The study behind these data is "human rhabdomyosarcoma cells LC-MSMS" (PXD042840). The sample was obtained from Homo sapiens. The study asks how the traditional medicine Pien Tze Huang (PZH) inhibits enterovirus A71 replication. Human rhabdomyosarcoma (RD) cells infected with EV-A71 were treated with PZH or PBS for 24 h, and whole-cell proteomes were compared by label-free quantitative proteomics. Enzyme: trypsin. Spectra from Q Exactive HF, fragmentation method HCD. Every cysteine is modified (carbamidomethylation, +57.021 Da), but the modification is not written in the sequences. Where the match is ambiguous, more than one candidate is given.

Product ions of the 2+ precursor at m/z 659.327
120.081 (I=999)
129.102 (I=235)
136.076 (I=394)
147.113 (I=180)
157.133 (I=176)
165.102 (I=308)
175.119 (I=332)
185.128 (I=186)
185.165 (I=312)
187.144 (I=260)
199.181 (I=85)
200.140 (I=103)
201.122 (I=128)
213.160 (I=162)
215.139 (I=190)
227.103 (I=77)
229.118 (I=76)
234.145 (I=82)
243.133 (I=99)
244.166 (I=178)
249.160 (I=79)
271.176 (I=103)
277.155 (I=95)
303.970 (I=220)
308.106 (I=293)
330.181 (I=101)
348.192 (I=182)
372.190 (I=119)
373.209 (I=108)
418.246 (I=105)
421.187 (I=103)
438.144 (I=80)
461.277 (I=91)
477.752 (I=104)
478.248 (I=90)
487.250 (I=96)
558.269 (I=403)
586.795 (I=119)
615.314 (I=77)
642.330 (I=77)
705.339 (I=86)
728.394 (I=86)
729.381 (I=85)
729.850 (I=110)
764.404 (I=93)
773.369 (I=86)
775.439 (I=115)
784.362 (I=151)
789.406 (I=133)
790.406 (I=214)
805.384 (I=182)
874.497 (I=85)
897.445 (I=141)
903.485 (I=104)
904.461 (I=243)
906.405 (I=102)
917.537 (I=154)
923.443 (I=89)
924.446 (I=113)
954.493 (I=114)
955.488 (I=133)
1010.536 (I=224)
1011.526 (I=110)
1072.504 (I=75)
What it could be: {"FCLICNYLSK": "highly likely, 90%"}
Calculated mass: 1316.6257 Da
Bond coverage: 5 of 9
Protein: Replication factor C subunit 5 (RFC5, P40937)
Species: Homo sapiens
Residues the ladder does not order: F1-C2, C5-L8
Fragment ions: [(120.081, "imm F"), (136.076, "imm Y"), (308.106, "b2+"), (129.102, "y1-H2O+"), (1010.536, "y8+"), (147.113, "y1+"), (784.362, "y6+"), (897.445, "y7+"), (421.187, "b3+"), (234.145, "y2+"), (438.144, "int CNY")]